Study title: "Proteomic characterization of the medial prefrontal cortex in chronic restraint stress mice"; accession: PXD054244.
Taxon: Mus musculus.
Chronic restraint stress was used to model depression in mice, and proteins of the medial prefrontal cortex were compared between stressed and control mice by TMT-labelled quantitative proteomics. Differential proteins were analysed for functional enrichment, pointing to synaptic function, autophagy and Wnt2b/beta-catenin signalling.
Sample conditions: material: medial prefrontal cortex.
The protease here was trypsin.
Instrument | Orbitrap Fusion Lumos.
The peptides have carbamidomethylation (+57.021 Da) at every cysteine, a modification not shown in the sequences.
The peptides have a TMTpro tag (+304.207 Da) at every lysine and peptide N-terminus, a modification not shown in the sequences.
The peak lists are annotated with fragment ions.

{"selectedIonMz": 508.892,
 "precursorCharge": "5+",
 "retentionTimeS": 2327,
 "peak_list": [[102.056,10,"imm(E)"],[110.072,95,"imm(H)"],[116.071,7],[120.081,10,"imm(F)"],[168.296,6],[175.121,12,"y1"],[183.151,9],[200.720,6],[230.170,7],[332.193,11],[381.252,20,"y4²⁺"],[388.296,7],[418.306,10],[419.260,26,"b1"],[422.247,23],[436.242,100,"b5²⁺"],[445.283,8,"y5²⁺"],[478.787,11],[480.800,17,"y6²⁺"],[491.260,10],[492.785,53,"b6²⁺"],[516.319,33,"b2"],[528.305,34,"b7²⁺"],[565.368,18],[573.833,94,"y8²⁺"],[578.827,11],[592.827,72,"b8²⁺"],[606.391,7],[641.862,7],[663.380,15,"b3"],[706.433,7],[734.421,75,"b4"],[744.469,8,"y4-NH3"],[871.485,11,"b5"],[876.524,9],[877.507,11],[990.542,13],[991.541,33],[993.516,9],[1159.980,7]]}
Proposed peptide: NPFAHLAEPLDAAQPGKR
Estimated confidence: very strong, 99%
Formula: C102[13C]14H184N28[15N]4O31
Calculated mass: 2539.4156 Da
Intensity explained: 74%
Backbone bonds with an ion: 13 of 17
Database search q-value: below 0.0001
Species: Mus musculus
Observed mass: 2539.424 Da